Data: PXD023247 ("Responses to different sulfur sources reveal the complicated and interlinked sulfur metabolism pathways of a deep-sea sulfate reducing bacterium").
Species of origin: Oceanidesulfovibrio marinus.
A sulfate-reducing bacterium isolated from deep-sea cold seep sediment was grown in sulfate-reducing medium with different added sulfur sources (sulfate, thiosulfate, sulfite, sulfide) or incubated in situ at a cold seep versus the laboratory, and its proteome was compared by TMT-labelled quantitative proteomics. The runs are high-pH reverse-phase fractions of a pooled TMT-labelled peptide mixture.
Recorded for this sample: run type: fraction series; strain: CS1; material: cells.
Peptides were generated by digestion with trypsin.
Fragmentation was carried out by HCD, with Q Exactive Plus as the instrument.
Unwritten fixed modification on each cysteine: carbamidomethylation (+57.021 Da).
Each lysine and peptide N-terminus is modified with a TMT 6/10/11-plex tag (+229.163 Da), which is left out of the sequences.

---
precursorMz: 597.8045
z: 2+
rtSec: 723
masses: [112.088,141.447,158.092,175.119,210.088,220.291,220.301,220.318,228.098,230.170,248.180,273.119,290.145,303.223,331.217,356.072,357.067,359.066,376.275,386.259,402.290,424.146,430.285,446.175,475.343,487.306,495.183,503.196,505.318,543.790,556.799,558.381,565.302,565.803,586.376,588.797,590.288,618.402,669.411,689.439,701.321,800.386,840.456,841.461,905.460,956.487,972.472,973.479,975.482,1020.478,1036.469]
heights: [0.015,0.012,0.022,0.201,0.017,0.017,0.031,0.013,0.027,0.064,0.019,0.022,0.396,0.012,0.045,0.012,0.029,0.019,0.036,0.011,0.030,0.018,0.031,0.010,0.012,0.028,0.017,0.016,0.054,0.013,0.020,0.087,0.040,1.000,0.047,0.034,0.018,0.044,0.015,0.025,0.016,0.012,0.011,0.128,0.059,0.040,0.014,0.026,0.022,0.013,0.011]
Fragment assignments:
175.119 → y1 +R
290.145 → y2 +D
331.217 → b1 +T
430.285 → b2 +V
487.306 → b3 +G
586.376 → b4 +V
905.460 → b7 +M[Oxidation]GD
1020.478 → b8 +D
158.092 → y1-NH3
273.119 → y2-NH3
701.321 → y7-CH4SO
800.386 → y8-CH4SO
669.411 → b5-CH4SO
841.461 → b7-CH4SO
956.487 → b8-CH4SO
303.223 → a1
402.290 → a2
558.381 → a4
565.803 → parent-CH4SO^2+
588.797 → parent-H2O^2+
112.088 → imm(R-NH3)
230.170 → intact tag
Proposed peptide: TVGVM[Oxidation]GDDR
Match probability: 0.99
Modifications: oxidation on M5 | Error: +2.6 ppm | Matched intensity: 79% | Cleavages seen: 6 of 8 | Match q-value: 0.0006 | Species: Oceanidesulfovibrio marinus | Neutral mass: 1193.594 Da | Residues whose order the peaks leave open: M5-D7